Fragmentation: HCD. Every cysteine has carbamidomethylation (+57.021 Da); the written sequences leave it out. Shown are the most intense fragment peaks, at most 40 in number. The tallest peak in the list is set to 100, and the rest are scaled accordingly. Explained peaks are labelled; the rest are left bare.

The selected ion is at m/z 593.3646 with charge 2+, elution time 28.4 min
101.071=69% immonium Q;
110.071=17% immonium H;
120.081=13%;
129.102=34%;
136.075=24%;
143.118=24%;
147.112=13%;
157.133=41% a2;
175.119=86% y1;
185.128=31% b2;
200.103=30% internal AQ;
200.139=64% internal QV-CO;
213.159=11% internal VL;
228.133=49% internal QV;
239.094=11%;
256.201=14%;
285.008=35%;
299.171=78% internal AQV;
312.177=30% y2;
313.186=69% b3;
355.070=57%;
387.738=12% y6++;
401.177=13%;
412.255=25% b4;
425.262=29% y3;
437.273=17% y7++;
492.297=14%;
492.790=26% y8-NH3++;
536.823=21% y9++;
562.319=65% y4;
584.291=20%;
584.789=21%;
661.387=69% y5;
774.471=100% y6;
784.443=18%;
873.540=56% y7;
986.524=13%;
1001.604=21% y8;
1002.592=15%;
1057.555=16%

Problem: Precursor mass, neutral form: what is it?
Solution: The expression (m/z − 1.00728) × 2 evaluates to 1184.715 Da.

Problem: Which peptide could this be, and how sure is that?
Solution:
1. IAQVLVHLHR, 99%

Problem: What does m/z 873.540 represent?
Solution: The peak at m/z 873.540 belongs to y7, i.e. the last 7 residues (VLVHLHR), charge 1+.

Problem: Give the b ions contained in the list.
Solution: b2, b3 and b4.